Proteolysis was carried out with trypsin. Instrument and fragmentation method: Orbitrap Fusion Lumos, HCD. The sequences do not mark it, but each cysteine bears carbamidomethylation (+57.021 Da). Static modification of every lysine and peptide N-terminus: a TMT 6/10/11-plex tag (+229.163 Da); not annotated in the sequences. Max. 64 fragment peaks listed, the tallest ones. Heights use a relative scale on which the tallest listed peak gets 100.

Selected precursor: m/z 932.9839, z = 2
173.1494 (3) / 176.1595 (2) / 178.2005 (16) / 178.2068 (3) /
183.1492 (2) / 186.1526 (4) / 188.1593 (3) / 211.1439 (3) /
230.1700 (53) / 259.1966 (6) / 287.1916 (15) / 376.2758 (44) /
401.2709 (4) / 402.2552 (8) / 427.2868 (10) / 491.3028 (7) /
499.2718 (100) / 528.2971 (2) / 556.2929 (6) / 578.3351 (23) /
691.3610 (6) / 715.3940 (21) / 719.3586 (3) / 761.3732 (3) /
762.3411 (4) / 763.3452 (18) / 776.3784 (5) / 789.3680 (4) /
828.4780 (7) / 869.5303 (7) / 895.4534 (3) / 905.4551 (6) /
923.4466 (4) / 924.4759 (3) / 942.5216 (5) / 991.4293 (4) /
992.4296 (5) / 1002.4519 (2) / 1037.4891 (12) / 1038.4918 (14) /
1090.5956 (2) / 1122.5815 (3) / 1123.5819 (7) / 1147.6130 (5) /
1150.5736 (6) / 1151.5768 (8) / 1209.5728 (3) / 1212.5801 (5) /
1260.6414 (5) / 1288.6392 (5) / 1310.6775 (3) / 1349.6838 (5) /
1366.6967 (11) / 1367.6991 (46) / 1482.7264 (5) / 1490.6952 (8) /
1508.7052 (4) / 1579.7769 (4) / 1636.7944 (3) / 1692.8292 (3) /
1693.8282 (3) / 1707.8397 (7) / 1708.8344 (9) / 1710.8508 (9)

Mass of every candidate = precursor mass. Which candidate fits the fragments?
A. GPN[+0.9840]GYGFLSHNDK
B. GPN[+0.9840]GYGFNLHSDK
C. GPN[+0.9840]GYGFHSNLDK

Option B: GPN[+0.9840]GYGFNLHSDK. In terms of matched b and y ions, the counts are 12 for A, 15 for B and 10 for C.

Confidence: high, 98%
Ions assigned: 499.2718 b3, 230.1700 intact tag, 376.2758 y1, 578.3351 y3, 715.3940 y4, 287.1916 b1, 1038.4918 b8+i, 1037.4891 b8, 1366.6967 y10, 1151.5768 b9+i, 491.3028 y2, 828.4780 y5, 556.2929 b4, 691.3610 a5, 1150.5736 b9, 259.1966 a1, 942.5216 y6, 776.3784 b6, 923.4466 b7, 1122.5815 a9, 924.4759 prec-NH3(2+), 895.4534 a7, 719.3586 b5, 528.2971 a4